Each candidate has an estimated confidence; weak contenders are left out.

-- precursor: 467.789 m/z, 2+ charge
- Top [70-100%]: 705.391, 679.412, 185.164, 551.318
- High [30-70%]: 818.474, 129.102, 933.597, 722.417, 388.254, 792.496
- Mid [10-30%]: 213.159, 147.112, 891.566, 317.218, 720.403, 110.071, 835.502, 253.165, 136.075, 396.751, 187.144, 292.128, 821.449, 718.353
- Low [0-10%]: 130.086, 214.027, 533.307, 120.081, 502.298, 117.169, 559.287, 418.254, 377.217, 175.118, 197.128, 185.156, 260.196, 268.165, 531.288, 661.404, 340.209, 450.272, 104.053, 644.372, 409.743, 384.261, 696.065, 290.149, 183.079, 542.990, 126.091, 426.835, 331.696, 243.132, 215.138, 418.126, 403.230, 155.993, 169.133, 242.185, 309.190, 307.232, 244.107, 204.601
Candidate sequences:
1) VLK(carb)YAGLK | strong
Mods: carbamylation on K3
Theoretical neutral mass: 933.5648 Da
Intensity explained: 58%
Backbone bonds with an ion: 7 of 7
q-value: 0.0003
Species: Mus musculus
Observed mass: 933.563 Da
Stretches of unproven order: none
Fragment assignments: y1-H2O 129.102; y1-NH3 130.086; imm(Y) 136.075; y1 147.112; a2 185.164; b2 213.159; y2-H2O 242.185; y2 260.196; YAG internal 292.128; y3 317.218; b3 384.261; y4 388.254; y7-NH3++ 409.743; y7++ 418.254; y5 551.318; y6-NH3 705.391; y6 722.417; y7-NH3 818.474; y7 835.502

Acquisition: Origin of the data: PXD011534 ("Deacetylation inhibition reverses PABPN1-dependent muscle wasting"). Species sampled: Mus musculus. Muscle protein reduced (DTT), alkylated (IAA), trypsin-digested; acetyl-lysine peptides enriched with PTMScan immunoaffinity beads, C18 cleanup; one-hour gradient on Q Exactive HF, technical duplicates. Recorded for this sample: genotype: PABPN1 knockdown (shRNA); extract: acetyl-lysine peptide enrichment. Digestion was done with trypsin.